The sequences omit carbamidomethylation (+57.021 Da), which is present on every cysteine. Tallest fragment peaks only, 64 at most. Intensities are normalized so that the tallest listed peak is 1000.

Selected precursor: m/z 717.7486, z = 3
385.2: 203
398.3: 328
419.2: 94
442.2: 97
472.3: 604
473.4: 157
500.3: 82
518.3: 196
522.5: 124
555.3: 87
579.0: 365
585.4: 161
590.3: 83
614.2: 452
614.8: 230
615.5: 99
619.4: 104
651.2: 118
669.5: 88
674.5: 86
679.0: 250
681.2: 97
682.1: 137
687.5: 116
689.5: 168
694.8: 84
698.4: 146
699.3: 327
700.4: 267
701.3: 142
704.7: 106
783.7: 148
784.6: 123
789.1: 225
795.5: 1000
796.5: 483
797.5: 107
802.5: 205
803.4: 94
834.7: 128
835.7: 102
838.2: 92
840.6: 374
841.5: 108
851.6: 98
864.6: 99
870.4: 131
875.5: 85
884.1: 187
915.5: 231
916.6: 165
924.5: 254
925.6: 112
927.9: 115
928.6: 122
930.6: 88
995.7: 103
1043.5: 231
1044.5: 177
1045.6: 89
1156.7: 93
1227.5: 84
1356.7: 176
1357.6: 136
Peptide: SPIEYVLIQLAEPLLSPIR, probability 99%
Modifications: none; Chemical formula: C101H167N23O28; Monoisotopic mass: 2150.2351 Da; Mass error: -5.2 ppm; Share of listed intensity explained: 61%; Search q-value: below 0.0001
What each peak is: 795.5: y7, 472.3: y4, 796.5: y7 iso1, 614.2: b11++, 840.6: b15++, 579.0: b10++, 398.3: y7++, 924.5: y8, 679.0: b12++, 1043.5: b9, 915.5: b8, 802.5: b7, 385.2: y3, 884.1: b16++, 1044.5: b9 iso1, 1356.7: b12, 916.6: b8 iso1, 585.4: y5, 473.4: y4 iso1, 698.4: y6, 1357.6: b12 iso1, 522.5: b9++, 927.9: y16++, 925.6: y8 iso1, 995.7: y9, 803.4: b7 iso1, 1156.7: b10, 555.3: y10++, 590.3: b5

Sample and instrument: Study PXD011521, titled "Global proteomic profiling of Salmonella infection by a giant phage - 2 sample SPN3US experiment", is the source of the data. The digest was prepared with trypsin. Instrument: LTQ Orbitrap Velos. MS2 resolution: low (0.5 m/z tolerance).